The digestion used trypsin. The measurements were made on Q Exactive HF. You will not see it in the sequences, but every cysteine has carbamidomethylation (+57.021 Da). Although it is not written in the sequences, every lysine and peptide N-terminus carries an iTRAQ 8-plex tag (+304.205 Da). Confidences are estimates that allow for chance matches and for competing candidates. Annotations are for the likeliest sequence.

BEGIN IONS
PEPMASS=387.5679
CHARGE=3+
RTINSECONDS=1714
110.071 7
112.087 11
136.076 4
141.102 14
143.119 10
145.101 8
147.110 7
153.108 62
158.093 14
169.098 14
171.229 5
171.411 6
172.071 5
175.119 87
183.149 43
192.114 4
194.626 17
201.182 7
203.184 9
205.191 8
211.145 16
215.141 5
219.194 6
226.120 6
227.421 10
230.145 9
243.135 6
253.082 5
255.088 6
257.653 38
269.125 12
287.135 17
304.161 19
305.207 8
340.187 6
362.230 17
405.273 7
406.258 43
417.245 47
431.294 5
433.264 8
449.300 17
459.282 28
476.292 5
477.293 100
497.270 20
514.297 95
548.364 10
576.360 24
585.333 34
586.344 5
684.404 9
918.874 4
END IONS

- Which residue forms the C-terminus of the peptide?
  Arginine, symbol R.

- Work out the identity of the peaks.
  175.119 -> y1 +R, 304.161 -> y2 +E, 417.245 -> y3 +I, 514.297 -> y4 +P, 257.653 -> y4++, 585.333 -> y5 +A, 684.404 -> y6 +V, 406.258 -> b1 +T, 477.293 -> b2 +A, 576.360 -> b3 +V, 158.093 -> y1-NH3, 287.135 -> y2-NH3, 497.270 -> y4-NH3, 459.282 -> b2-H2O, 449.300 -> a2, 548.364 -> a3, 141.102 -> internal-AP-CO, 169.098 -> internal-AP, 183.149 -> internal-PI-CO, 211.145 -> internal-PI, 215.141 -> internal-IE-CO, 243.135 -> internal-IE, 340.187 -> internal-PIE, 112.087 -> Imm-R-NH3

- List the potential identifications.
  TAVAPIER
Posterior probability: 0.99

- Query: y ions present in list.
  y1, y2, y3, y4, y5 and y6.